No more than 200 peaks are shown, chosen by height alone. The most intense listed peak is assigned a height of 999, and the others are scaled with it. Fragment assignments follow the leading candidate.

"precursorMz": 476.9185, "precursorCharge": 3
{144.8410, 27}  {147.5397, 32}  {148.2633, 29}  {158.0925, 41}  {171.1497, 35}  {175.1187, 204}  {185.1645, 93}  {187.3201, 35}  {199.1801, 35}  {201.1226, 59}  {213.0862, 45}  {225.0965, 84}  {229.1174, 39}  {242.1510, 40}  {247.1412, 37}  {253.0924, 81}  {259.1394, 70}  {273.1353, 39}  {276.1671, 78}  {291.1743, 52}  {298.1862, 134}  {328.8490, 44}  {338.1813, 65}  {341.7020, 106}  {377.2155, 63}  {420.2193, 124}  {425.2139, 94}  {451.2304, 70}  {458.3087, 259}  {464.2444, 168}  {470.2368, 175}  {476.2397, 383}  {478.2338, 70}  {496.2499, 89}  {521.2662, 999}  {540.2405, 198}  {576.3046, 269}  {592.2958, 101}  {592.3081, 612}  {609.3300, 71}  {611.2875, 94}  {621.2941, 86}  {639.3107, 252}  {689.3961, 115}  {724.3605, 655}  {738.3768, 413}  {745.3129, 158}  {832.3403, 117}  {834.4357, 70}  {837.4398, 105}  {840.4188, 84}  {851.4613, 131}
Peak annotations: 175.1187 [y1 +R], 276.1671 [y2 +T], 377.2155 [y3 +T], 464.2444 [y4 +S], 521.2662 [y5 +G], 592.3081 [y6 +A], 201.1226 [b2 +LS], 338.1813 [b3 +H], 425.2139 [b4 +S], 496.2499 [b5 +A], 609.3300 [b6 +L], 724.3605 [b7 +D], 837.4398 [b8 +L], 158.0925 [y1-NH3], 259.1394 [y2-NH3], 225.0965 [internal SH], 229.1174 [internal LD], 242.1510 [internal LAG]
Proposed peptide: LSHSALDLAGSTTR (confidence 99%)
Molecular formula: C59H101N19O22
Precursor error: -2.2 ppm
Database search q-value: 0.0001
Measured neutral mass: 1427.734 Da
Likely interfering peptide: STVHDVVLVGGSTR, charge 3, m/z 476.26; its peaks: 420.2193 [y4], 540.2405 [b5], 576.3046 [y6], 639.3107 [b6], 689.3961 [y7], 738.3768 [b7], 851.4613 [b8]

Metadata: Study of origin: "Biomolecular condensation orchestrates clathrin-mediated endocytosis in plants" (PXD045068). Sample from Arabidopsis thaliana. Conditions of this sample: strain: PSB-D; material: cell suspension culture. The digesting enzyme was trypsin. For these measurements the instrument was Q Exactive.